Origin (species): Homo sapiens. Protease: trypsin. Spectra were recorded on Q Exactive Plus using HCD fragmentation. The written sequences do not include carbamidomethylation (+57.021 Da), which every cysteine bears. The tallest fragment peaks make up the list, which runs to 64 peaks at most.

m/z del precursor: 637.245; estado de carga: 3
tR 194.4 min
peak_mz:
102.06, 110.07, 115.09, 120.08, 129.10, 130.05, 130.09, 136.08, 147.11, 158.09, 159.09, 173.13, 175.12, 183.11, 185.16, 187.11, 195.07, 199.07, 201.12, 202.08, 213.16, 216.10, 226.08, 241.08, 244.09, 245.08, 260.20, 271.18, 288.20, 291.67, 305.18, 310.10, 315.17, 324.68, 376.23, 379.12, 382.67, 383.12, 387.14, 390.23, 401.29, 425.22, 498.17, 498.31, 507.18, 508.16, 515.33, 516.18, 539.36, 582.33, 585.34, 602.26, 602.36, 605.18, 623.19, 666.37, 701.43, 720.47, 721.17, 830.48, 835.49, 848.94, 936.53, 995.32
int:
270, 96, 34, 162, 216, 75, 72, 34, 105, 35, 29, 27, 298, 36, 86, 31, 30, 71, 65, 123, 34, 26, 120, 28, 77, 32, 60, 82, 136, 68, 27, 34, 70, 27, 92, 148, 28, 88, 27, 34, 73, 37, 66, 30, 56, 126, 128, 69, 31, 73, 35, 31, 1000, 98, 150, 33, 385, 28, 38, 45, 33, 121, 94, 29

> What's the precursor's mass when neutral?
From (m/z − 1.00728) × 3 we get 1908.713 Da.

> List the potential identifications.
* EES[Phospho]S[Phospho]EDENEVSNILR [99%]

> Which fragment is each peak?
102.06 (a1), 158.09 (y1-NH3), 175.12 (y1), 187.11 (internal-VS), 202.08 (internal-SN), 216.10 (internal-EN-CO), 226.08 (internal-EN-H2O), 241.08 (b2-H2O), 244.09 (internal-EN), 245.08 (internal-ED), 271.18 (y2-NH3), 288.20 (y2), 315.17 (internal-SNI), 401.29 (y3), 498.31 (y4-NH3), 515.33 (y4), 585.34 (y5-NH3), 602.36 (y5), 701.43 (y6)

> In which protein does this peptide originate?
OTU domain-containing protein 4 (OTUD4, Q01804), residues 1021 to 1035.

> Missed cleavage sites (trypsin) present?
Count: 0.